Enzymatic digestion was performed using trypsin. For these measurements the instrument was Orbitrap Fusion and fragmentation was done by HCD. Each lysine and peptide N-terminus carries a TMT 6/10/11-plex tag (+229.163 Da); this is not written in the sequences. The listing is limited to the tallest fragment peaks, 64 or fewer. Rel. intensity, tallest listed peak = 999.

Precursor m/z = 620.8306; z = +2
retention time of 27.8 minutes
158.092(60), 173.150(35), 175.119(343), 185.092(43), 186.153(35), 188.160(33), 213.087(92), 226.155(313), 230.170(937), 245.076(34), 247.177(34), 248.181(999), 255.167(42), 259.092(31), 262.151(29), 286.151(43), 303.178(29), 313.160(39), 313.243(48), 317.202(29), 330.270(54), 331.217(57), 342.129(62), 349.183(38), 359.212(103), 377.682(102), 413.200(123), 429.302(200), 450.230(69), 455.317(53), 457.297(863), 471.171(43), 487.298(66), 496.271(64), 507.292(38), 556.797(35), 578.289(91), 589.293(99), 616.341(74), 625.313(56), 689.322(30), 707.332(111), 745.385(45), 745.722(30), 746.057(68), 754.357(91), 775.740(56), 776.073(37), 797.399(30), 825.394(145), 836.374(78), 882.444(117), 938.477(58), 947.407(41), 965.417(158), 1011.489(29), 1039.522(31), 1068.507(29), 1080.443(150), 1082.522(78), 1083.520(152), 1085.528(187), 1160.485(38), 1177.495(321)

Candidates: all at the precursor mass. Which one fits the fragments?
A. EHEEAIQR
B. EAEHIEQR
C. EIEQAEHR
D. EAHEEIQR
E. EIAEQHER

A, which is EHEEAIQR. Counting the matched b and y ions gives 14 for A, 5 for B, 3 for C, 7 for D and 3 for E.

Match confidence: 0.99
Annotated peaks:
y1+	175.119
y2+	303.178
y4+	487.298
y5+	616.341
y6+	745.385
y7+	882.444
b1+	359.212
b2+	496.271
b3+	625.313
b4+	754.357
b4++	377.682
b5+	825.394
b5++	413.200
b6+	938.477
y1-NH3+	158.092
y2-NH3+	286.151
a1+	331.217
a5+	797.399
intact tag	230.170